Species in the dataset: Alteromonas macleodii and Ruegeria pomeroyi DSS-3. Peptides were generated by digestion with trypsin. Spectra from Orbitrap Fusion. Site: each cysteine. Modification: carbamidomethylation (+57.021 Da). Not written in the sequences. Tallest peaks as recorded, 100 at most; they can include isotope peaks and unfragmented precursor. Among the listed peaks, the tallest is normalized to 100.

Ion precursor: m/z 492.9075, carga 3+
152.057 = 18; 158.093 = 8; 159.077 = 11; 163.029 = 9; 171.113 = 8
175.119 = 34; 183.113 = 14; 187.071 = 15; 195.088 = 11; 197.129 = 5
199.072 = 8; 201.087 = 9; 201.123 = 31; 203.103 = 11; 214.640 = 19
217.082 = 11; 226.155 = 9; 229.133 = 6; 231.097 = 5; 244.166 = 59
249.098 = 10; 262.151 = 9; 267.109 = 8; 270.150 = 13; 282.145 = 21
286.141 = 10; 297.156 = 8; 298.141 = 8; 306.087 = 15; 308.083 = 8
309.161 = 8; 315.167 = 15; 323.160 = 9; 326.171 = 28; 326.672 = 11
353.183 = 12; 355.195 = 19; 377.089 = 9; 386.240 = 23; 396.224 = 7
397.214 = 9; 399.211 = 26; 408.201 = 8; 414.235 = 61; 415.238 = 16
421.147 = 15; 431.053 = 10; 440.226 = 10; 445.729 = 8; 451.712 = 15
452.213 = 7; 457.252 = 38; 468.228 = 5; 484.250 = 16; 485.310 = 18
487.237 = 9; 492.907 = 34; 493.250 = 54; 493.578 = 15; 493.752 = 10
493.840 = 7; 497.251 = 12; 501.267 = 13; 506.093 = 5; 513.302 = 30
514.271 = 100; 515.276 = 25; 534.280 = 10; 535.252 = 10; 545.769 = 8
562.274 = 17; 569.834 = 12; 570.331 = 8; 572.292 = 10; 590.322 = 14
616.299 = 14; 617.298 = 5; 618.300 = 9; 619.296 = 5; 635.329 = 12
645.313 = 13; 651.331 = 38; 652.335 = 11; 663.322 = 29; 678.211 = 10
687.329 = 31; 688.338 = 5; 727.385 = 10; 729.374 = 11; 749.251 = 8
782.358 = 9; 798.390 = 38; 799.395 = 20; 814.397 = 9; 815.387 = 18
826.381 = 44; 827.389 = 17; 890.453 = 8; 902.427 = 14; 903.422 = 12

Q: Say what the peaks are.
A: 158.093: y1-NH3, 175.119: y1, 229.133: y4++, 323.160: b6-H2O++, 326.171: y6++, 326.672: y6++ isotope, 399.211: b4, 440.226: y4-NH3, 457.252: y4, 487.237: prec-NH3+++, 492.907: prec+++, 497.251: y5-NH3, 514.271: y5, 515.276: y5 isotope, 534.280: a5, 562.274: b5, 635.329: a6, 645.313: b6-H2O, 651.331: y6, 652.335: y6 isotope, 663.322: b6, 798.390: a7, 799.395: a7 isotope, 814.397: y7, 826.381: b7, 827.389: b7 isotope

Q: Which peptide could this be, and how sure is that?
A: RGGQYTYHGPGQR
Posterior probability: 99%

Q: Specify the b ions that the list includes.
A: b4, b5, b6 and b7.

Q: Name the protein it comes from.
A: Octanoyltransferase (lipB, Q5LTM4, Ruegeria pomeroyi), residues 68 to 80.

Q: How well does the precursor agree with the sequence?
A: The calculated m/z is 492.9079, so the error is -0.8 ppm.

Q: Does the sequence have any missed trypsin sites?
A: 1; cleavage was missed after R1.